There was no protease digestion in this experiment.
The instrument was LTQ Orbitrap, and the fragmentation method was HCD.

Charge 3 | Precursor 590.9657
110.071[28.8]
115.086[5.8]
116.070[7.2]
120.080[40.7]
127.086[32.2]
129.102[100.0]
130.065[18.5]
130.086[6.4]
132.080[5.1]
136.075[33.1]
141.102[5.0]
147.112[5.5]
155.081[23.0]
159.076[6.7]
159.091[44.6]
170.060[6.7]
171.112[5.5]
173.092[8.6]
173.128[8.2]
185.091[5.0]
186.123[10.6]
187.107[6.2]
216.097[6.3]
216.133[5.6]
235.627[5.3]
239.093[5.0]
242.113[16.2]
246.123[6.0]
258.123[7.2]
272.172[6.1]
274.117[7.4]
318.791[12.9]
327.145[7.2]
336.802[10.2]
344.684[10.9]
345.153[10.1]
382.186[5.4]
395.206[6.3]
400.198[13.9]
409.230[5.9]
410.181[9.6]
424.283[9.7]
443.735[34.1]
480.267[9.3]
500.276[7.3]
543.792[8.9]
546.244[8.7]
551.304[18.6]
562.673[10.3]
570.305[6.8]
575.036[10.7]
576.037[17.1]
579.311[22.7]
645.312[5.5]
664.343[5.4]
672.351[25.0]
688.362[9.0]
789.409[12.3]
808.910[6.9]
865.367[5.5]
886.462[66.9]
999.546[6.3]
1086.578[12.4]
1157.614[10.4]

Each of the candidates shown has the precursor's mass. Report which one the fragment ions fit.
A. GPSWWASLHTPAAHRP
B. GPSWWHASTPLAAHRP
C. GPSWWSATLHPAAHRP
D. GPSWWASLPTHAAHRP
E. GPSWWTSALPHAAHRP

Select D (GPSWWASLPTHAAHRP).

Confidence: 99%
Ion assignments: y1 +P (116.070), y2 +R (272.172), y3 +H (409.230), y4 +A (480.267), y5 +A (551.304), y6 +H (688.362), y6^2 (344.684), y7 +T (789.409), y7^2 (395.206), y8 +P (886.462), y8^2 (443.735), y9 +L (999.546), y9^2 (500.276), y10 +S (1086.578), y10^2 (543.792), y11 +A (1157.614), y11^2 (579.311), y12^2 +W (672.351), y14^2 +SW (808.910), b2 +GP (155.081), b3 +S (242.113), y11-18^2 (570.305), b4-18 (410.181), a2 (127.086), int AS (159.076), int PS (185.091), int SW-28 (246.123), int WA (258.123), int SW (274.117), int WAS-18 (327.145), int WAS (345.153), H immonium (110.071), W immonium (159.091)